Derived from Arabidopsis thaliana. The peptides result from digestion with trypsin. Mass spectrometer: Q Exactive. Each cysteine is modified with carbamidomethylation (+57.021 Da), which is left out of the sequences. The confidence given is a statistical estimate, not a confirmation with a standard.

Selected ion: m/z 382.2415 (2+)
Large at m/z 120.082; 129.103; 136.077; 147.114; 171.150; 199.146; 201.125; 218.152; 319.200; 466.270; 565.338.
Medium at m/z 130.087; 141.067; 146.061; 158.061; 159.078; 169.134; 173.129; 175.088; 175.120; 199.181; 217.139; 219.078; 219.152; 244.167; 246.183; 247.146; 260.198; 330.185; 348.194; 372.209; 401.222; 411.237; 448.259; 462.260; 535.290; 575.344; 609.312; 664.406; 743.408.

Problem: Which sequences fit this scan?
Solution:
1. VVVFTAK [near certain]

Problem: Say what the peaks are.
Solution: 171.15 a2, 565.34 y5, 129.10 y1-H2O, 147.11 y1, 319.20 y3, 201.13 y2-NH3, 120.08 immonium F, 466.27 y4, 199.15 b2, 218.15 y2, 130.09 y1-NH3, 664.41 y6, 247.15 int VF, 348.19 int VFT, 219.15 int VF-CO, 330.19 int VFT-H2O, 448.26 y4-H2O

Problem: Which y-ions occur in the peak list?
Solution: y1, y2, y3, y4, y5 and y6.

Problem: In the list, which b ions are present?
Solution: b2.

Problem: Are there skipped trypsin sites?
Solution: No, none.